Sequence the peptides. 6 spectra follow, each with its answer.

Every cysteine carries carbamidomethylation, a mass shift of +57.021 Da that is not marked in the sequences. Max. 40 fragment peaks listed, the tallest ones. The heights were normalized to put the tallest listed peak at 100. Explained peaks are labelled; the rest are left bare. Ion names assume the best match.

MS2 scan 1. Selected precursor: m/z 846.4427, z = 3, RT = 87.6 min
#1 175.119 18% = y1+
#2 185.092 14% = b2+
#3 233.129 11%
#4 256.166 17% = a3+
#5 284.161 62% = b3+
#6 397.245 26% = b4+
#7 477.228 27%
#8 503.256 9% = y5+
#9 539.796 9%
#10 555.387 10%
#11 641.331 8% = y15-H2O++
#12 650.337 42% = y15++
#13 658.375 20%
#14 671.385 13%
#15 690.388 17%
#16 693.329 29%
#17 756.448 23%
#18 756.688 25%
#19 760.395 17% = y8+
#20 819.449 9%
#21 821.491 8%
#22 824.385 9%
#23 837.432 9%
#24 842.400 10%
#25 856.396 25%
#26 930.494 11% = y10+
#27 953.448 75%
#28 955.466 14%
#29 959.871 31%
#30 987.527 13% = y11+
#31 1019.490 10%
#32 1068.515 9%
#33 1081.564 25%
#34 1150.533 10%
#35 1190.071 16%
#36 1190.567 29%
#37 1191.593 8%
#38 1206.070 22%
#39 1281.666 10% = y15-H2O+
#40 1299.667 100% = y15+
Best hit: (+42.01)-AAVLSGPSAGSAAGVPGGTGGLSAVSSGPR - 90%
Elemental formula: C106H177N33O39 | Monoisotopic mass: 2536.2881 Da | Mass error: +7.1 ppm | Bonds covered: 9 of 29 | Species: Homo sapiens

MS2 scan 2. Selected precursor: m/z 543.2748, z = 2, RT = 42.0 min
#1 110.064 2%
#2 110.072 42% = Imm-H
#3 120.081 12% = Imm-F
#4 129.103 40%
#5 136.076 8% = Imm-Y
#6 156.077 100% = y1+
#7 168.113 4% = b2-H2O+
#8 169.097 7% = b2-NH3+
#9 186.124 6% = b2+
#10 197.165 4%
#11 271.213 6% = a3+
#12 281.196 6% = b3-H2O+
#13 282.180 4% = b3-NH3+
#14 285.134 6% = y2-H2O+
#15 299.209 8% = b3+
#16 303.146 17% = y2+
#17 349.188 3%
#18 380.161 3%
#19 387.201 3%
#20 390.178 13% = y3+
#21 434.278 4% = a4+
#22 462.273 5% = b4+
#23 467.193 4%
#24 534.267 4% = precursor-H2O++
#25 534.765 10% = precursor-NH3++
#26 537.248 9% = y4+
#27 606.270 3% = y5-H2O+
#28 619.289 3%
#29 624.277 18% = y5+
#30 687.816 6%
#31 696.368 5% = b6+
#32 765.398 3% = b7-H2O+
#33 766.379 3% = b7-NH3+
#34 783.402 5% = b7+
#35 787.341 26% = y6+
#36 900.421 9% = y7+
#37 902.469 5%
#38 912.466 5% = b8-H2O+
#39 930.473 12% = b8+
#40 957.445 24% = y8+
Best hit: KGIYSFSFH - 99%
Elemental formula: C53H72N12O13 | Monoisotopic mass: 1084.5342 Da | Mass error: +0.8 ppm | Bonds covered: 8 of 8

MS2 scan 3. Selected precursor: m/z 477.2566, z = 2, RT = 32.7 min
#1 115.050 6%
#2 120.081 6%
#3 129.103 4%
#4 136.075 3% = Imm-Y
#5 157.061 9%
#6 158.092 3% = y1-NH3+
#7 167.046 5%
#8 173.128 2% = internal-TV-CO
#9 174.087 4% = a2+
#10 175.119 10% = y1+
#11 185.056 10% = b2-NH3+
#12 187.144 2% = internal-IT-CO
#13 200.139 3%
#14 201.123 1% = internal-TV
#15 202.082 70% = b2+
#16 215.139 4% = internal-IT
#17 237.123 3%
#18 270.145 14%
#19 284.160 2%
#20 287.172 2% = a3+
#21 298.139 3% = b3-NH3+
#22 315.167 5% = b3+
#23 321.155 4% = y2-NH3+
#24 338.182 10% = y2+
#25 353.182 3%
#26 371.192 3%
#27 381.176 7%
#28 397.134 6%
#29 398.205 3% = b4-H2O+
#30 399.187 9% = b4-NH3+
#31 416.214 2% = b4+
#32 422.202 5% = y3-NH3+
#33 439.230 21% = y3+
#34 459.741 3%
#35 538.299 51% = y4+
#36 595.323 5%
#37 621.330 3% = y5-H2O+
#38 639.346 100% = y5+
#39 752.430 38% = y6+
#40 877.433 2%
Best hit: SNITVTYR - 99%
Elemental formula: C41H68N12O14 | Monoisotopic mass: 952.4978 Da | Mass error: +0.9 ppm | Bonds covered: 6 of 7 | Species: Homo sapiens

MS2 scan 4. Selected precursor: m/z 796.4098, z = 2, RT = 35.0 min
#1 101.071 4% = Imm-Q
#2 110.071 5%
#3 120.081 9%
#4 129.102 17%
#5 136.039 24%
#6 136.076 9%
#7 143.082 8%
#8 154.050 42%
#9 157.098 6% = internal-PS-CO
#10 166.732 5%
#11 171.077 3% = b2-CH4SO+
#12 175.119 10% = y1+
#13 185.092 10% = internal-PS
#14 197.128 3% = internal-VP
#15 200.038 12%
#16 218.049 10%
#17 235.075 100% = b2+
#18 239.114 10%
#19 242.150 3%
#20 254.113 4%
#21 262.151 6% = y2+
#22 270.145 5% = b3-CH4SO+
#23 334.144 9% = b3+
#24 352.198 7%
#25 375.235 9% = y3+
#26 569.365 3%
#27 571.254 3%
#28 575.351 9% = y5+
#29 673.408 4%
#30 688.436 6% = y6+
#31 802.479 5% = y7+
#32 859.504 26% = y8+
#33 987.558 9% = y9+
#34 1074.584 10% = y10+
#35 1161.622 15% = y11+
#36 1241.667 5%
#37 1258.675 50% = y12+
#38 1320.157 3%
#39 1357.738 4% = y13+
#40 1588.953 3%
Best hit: SM(+15.99)VPSSQGNLSILSR - 99%
Elemental formula: C65H114N20O24S | Monoisotopic mass: 1590.8036 Da | Mass error: +0.9 ppm | Bonds covered: 12 of 14 | Species: Homo sapiens

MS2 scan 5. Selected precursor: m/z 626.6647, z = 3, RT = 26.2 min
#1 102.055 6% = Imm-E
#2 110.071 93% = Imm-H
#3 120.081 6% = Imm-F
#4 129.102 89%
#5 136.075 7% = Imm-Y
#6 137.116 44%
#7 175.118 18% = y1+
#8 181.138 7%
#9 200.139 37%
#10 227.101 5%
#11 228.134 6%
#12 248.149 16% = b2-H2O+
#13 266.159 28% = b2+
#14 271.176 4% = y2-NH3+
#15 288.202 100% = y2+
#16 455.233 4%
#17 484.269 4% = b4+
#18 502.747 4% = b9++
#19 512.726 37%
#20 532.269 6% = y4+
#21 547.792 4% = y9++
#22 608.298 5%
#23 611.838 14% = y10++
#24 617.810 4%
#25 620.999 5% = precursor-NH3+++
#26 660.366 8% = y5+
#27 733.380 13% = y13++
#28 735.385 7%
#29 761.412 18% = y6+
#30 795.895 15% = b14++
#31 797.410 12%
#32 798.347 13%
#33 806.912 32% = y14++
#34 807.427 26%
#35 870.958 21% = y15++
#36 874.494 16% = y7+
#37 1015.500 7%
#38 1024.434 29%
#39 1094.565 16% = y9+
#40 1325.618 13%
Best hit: HKFAGDKGYLTKEDLR - 99%
Elemental formula: C84H132N24O25 | Monoisotopic mass: 1876.9795 Da | Mass error: -3.9 ppm | Bonds covered: 12 of 15 | Species: Homo sapiens

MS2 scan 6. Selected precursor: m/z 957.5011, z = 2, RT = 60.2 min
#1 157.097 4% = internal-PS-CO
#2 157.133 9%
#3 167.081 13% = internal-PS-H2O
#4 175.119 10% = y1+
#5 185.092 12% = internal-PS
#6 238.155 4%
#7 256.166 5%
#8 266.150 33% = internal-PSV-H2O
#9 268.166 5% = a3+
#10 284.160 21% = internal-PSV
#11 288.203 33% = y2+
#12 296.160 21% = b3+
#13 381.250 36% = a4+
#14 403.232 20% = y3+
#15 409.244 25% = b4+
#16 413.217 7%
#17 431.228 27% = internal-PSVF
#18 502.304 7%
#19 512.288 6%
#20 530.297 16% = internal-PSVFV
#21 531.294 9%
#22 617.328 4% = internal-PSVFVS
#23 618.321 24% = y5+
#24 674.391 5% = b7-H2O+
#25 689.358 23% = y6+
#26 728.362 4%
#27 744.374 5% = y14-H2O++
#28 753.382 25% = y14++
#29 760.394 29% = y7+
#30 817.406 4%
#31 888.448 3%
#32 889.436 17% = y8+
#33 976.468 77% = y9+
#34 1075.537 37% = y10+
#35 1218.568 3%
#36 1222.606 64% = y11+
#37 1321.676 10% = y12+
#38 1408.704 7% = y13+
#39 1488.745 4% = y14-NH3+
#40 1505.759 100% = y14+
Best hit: (-17.03)-QIAIPSVFVSEAASQDLR - 99%
Elemental formula: C85H136N22O28 | Monoisotopic mass: 1912.9894 Da | Mass error: -0.9 ppm | Bonds covered: 14 of 17 | Species: Homo sapiens

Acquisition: Species: Homo sapiens. The spectra were recorded with HCD fragmentation.